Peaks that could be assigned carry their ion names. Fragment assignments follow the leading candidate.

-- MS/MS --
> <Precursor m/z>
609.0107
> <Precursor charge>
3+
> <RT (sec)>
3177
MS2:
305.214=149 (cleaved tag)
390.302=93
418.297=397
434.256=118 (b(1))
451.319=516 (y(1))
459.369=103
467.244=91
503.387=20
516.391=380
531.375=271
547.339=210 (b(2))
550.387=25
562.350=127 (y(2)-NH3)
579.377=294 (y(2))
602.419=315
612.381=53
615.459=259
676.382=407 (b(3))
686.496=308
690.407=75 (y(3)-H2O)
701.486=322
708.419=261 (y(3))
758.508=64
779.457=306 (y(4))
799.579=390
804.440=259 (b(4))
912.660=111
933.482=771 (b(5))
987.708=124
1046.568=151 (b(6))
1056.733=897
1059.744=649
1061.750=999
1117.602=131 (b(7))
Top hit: (+304.21)-ELEQELAEQK(+304.21) (confident)
Modifications: a TMTpro tag on the N-terminus and a TMTpro tag on K10 | Formula: C67[13C]14H135N15[15N]4O27 | Cleavages seen: 9 of 9 | Protein match: Nesprin-1 (SYNE1, Q8NF91) | Protein's organism: Homo sapiens | Neutral mass: 1824.010 Da

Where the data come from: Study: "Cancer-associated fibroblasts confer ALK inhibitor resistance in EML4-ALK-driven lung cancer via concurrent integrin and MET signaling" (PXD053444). Organism: Homo sapiens. The study asks how cancer-associated fibroblasts make EML4-ALK-driven non-small cell lung cancer cells resistant to ALK kinase inhibitors. Cell-type-specific labelling with amino acid precursors (CTAP) was combined with TMTpro 16-plex expression proteomics to compare cancer cells in monoculture and in coculture with fibroblasts, treated with vehicle (DMSO) or an ALK inhibitor, with 4 replicates each. All runs here are high-pH fractions of one multiplexed pool. The enzyme used for digestion was trypsin. Source instrument: Q Exactive.